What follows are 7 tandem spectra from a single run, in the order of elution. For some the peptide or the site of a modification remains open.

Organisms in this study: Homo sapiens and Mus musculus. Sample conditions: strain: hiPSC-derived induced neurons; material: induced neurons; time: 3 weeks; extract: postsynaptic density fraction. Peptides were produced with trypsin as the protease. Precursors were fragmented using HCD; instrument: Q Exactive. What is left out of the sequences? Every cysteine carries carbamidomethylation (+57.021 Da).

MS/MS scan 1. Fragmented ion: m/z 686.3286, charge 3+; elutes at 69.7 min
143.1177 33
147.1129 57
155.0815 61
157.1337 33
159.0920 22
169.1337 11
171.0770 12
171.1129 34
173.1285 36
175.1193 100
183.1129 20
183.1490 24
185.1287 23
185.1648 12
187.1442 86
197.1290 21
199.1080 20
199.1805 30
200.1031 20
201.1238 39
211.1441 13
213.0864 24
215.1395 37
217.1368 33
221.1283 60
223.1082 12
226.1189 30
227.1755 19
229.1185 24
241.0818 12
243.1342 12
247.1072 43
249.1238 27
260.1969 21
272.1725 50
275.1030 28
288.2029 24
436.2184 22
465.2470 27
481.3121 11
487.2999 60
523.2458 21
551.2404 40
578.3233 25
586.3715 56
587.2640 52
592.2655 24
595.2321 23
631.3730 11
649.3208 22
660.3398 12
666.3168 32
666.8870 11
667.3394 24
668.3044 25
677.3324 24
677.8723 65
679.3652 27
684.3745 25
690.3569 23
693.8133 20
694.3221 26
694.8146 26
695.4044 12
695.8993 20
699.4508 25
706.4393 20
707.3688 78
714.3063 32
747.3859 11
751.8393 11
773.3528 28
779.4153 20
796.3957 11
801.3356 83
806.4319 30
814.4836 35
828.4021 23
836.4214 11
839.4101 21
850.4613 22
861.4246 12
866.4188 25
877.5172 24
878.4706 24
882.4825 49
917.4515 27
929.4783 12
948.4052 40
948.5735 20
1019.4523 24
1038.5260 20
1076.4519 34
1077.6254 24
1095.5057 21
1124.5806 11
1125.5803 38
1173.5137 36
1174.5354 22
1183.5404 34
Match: TFGPPPSLSPGAFSYS[+27.9949]SSSR
Probability: 70%
Alternatives: TFGPPPSLSPGAFSYSS[+27.9949]SSR (5%); TFGPPPSLSPGAFSYSSS[+27.9949]SR (5%); TFGPPPSLSPGAFSYSSSS[+27.9949]R (5%)
The fragments leave the site open.
Ions assigned for the first candidate: y(1) (175.1193), y(4) (436.2184), y(5) (551.2404), y(6) (714.3063), y(7) (801.3356), y(8) (948.4052), y(9) (1019.4523), y(10) (1076.4519), y(11) (1173.5137), y(11) 2+ (587.2640), b(2) (249.1238), b(11) (1038.5260), b(7)-H2O (666.3168), b(8)-H2O (779.4153), a(2) (221.1283), int PGA (226.1189)

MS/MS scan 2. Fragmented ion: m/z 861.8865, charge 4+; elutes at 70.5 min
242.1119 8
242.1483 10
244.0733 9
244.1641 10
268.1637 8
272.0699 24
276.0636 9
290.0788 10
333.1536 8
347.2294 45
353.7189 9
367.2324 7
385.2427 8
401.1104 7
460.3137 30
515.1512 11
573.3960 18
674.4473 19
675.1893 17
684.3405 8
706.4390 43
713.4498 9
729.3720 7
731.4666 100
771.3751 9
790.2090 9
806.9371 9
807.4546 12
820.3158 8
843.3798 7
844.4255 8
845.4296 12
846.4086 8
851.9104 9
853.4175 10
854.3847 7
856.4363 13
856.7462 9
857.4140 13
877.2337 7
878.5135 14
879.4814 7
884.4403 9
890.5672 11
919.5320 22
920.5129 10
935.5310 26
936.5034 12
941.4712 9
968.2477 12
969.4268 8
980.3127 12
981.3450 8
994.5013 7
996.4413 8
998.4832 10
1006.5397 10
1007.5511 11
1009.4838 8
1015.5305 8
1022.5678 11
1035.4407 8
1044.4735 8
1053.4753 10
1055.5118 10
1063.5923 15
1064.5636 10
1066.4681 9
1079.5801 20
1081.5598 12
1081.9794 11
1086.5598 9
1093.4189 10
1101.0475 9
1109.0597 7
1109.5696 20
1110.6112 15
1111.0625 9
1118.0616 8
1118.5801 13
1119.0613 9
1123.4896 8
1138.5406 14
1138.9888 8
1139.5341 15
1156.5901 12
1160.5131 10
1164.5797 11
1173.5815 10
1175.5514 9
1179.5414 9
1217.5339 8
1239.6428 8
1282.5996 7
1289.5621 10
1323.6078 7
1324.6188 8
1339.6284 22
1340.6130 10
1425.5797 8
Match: ECENCDCLQGFQ[+0.9840]LTHSLGGGTGSGM[+15.9949]GTLLISK
Probability: 30%
Alternatives: ECENCDCLQGFQLTHSLGGGTGSGM[+15.9949]GTLLISK at M+1 (10%); ECENCDCLQ[+0.9840]GFQLTHSLGGGTGSGM[+15.9949]GTLLISK (10%); something unlisted (50%)
Ions assigned for the first candidate: y(3) (347.2294), y(4) (460.3137), y(5) (573.3960), y(6) (674.4473), y(7) (731.4666), y(8) (878.5135), y(9) (935.5310), y(10) (1022.5678), y(11) (1079.5801), y(23) 2+ (1118.5801), y(29) 3+ (1009.4838), b(2) (290.0788), b(7) (968.2477), y(7)-H2O (713.4498), y(22)-NH3 2+ (1081.5598), y(23)-H2O 2+ (1109.5696), y(24)-H2O 2+ (1173.5815), b(2)-H2O (272.0699), b(3)-H2O (401.1104), b(4)-H2O (515.1512), b(5)-H2O (675.1893), b(6)-H2O (790.2090), int GTLL (385.2427)

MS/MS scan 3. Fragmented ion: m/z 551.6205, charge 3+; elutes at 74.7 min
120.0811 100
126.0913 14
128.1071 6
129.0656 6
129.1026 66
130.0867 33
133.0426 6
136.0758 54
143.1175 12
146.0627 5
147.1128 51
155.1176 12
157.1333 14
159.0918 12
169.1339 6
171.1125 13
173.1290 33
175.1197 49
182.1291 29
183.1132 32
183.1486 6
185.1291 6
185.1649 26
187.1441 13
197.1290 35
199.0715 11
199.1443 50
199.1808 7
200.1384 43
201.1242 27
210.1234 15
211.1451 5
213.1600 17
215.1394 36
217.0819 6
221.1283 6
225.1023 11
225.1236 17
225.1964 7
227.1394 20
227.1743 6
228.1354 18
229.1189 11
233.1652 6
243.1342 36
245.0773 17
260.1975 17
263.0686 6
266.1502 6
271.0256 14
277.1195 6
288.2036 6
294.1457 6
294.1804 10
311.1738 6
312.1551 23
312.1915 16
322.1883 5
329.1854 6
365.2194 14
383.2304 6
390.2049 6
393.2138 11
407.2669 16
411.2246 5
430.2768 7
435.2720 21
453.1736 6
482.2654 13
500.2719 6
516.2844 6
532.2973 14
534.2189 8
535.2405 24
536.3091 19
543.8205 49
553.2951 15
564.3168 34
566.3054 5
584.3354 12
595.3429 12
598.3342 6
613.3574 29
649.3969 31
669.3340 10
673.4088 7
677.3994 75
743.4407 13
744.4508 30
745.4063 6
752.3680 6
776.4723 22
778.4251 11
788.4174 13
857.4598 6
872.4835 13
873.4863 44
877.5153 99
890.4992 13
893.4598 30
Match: [+42.0106]-KIESLM[+15.9949]DEIEFLK
Probability: 90%
Alternatives: none found
Modified residues: acetylation on the N-terminus and oxidation on M6; Theoretical neutral mass: 1651.8379 Da; Share of listed intensity explained: 24%; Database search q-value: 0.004
Ions assigned: y(1) (147.1128), y(2) (260.1975), y(3) (407.2669), y(4) (536.3091), y(5) (649.3969), y(6) (778.4251), y(7) (893.4598), b(1) (171.1125), b(4) (500.2719), b(5) (613.3574), y(1)-H2O (129.1026), y(1)-NH3 (130.0867), b(4)-H2O (482.2654), b(5)-H2O (595.3429), a(1) (143.1175), int IEF (390.2049), imm F (120.0811)

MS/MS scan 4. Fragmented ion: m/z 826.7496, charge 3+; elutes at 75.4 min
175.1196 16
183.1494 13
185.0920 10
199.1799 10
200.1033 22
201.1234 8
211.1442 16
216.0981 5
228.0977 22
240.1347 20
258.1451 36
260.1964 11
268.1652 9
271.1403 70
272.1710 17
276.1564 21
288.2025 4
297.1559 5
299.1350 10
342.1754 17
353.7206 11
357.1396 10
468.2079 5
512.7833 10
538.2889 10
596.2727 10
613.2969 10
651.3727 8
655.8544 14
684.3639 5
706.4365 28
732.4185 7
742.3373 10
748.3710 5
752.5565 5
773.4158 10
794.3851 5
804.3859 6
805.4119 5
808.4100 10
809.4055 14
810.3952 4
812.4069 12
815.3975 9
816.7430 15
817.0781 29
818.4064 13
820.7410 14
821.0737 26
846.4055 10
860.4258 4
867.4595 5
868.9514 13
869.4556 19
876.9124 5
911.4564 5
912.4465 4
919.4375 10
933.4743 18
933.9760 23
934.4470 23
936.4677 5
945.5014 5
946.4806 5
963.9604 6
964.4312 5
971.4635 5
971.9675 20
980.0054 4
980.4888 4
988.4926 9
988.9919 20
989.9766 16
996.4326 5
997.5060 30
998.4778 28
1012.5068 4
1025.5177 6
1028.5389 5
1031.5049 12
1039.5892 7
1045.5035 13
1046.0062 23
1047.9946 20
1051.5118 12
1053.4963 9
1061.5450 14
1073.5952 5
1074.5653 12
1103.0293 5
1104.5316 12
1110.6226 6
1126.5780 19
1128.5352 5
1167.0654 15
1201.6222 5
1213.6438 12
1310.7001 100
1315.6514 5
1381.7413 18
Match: [+26.0157]-SNEKQELQELNDRFANFIEK
Probability: 85%
Alternatives: something unlisted (15%)
Modified residues: an acetaldehyde adduct on the N-terminus; Theoretical neutral mass: 2477.2187 Da; Share of listed intensity explained: 32%; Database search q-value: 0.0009
Ions assigned: y(2) (276.1564), y(8) 2+ (512.7833), y(12) 2+ (748.3710), y(13) 2+ (812.4069), y(14) 2+ (868.9514), y(15) 2+ (933.4743), y(16) 2+ (997.5060), y(17) 2+ (1061.5450), b(2) (228.0977), b(3) (357.1396), b(5) (613.2969), b(6) (742.3373), b(16) 2+ (971.9675), b(17) 2+ (1045.5035), y(2)-H2O (258.1451), y(16)-H2O 2+ (988.4926), y(16)-NH3 2+ (988.9919), b(4)-NH3 (468.2079), b(5)-NH3 (596.2727), a(2) (200.1033), p-H2O 3+ (820.7410), p-NH3 3+ (821.0737), y(14) 2+ 13C (869.4556), y(15) 2+ 13C (933.9760), b(17) 2+ 13C (1046.0062)

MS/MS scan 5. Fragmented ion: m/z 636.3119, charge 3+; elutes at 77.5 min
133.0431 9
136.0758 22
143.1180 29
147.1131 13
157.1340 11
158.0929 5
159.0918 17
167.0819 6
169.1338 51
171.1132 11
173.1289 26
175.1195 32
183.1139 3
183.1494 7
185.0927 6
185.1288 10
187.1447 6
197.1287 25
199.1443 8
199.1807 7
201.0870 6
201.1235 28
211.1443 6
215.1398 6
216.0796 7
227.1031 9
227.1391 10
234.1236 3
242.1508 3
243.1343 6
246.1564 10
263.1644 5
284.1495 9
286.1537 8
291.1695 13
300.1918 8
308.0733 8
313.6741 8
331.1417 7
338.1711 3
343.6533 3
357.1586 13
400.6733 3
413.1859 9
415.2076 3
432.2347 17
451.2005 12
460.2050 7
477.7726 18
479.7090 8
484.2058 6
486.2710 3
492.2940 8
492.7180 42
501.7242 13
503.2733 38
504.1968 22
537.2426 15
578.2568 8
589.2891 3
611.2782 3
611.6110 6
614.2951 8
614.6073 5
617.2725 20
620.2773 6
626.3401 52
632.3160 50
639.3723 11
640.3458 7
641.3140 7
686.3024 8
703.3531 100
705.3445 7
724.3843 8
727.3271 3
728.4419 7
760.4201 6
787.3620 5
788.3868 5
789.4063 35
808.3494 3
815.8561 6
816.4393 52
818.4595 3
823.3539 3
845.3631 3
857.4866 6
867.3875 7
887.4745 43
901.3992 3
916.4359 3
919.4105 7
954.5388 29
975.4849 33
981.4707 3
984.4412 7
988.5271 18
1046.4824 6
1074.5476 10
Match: [+26.0157]-AVCM[+15.9949]LSNTTAIAEAWAR
Probability: 85%
Alternatives: something unlisted (15%)
Modified residues: an acetaldehyde adduct on the N-terminus and oxidation on M4; Theoretical neutral mass: 1905.9077 Da; Share of listed intensity explained: 48%; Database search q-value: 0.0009
Ions assigned: y(1) (175.1195), y(2) (246.1564), y(3) (432.2347), y(4) (503.2733), y(5) (632.3160), y(6) (703.3531), y(7) (816.4393), y(8) (887.4745), y(9) (988.5271), b(2) (197.1287), b(3) (357.1586), b(4) (504.1968), b(5) (617.2725), b(8) (919.4105), y(1)-NH3 (158.0929), y(3)-NH3 (415.2076), b(6)-H2O (686.3024), b(8)-H2O (901.3992), a(2) (169.1338), int AI-CO (157.1340), int LS-CO (173.1289), int LS-H2O (183.1139), int AI (185.1288), int AE (201.0870), int LS (201.1235), int CM[+15.9949] (308.0733), imm C(cam) (133.0431), imm W (159.0918)

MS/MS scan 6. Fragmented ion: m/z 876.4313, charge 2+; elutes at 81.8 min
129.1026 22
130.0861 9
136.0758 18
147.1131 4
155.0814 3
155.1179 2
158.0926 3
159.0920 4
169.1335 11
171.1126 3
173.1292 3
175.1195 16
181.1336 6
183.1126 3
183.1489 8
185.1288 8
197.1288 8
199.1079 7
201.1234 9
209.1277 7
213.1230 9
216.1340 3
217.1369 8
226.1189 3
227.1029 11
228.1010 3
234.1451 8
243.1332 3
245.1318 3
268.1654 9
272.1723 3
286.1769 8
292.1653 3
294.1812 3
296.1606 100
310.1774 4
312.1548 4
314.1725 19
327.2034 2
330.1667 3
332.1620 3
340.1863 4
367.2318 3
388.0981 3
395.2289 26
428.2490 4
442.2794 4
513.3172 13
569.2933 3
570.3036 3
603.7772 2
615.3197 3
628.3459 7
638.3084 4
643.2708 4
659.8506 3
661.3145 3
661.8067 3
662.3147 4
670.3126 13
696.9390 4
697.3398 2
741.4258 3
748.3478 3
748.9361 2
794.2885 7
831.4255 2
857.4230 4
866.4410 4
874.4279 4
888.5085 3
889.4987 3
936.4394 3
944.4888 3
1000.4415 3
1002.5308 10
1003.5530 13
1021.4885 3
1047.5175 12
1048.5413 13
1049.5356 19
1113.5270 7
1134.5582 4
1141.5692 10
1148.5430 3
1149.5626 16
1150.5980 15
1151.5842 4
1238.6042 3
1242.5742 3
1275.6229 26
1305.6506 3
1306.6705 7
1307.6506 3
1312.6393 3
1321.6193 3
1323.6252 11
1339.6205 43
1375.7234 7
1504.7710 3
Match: [+27.9949]-ALTVPELTQQM[+15.9949]FDSK
Probability: 80%
Alternatives: something unlisted (20%)
Ions assigned: y(1) (147.1131), y(2) (234.1451), y(5) (643.2708), y(8) (1000.4415), y(9) (1113.5270), y(10) (1242.5742), y(11) (1339.6205), y(11) 2+ (670.3126), b(2) (213.1230), b(3) (314.1725), y(1)-H2O (129.1026), y(1)-NH3 (130.0861), y(2)-H2O (216.1340), y(8)-CH4SO (936.4394), y(11)-CH4SO (1275.6229), y(11)-H2O (1321.6193), y(11)-H2O 2+ (661.3145), y(11)-NH3 2+ (661.8067), b(3)-H2O (296.1606), b(4)-H2O (395.2289), b(11)-H2O (1238.6042), a(2) (185.1288), a(3) (286.1769), int PEL (340.1863), int PELTQ (569.2933)

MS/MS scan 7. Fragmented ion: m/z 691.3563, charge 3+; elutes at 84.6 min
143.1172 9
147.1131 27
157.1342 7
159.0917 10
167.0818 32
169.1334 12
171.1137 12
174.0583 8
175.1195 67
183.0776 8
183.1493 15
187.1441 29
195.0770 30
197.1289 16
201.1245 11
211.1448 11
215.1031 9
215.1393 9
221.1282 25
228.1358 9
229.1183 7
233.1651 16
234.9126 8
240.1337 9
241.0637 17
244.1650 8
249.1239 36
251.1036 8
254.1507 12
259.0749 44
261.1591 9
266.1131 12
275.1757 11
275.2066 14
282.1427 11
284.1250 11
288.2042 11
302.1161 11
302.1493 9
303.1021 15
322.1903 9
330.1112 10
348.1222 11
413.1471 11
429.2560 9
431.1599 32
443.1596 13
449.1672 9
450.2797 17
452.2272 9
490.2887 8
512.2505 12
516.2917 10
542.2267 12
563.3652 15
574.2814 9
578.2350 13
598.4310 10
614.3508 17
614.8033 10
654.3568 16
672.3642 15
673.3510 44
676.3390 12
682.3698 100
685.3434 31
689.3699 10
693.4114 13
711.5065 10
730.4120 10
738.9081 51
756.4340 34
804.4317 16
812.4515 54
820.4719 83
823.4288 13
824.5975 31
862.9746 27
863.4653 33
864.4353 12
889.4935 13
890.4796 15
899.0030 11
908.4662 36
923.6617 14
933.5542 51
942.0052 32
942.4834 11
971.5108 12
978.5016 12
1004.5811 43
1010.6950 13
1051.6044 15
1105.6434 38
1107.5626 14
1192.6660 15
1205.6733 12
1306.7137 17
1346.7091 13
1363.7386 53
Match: [+26.0157]-M[+15.9949]SSTFIGNSTAIQELFKR
Probability: 90%
Alternatives: none found
Modified residues: an acetaldehyde adduct on the N-terminus and oxidation on M1; Theoretical neutral mass: 2071.0408 Da; Share of listed intensity explained: 40%; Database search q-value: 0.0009
Ions assigned: y(1) (175.1195), y(3) (450.2797), y(4) (563.3652), y(6) (820.4719), y(7) (933.5542), y(8) (1004.5811), y(9) (1105.6434), y(10) (1192.6660), y(11) (1306.7137), y(12) (1363.7386), y(12) 2+ (682.3698), y(13) 2+ (738.9081), y(14) 2+ (812.4515), y(15) 2+ (862.9746), b(1) (174.0583), b(3) (348.1222), b(4) (449.1672), y(12)-NH3 (1346.7091), y(13)-NH3 2+ (730.4120), b(3)-CH4SO (284.1250), b(3)-H2O (330.1112), b(4)-H2O (431.1599), b(5)-H2O (578.2350), p-H2O 3+ (685.3434)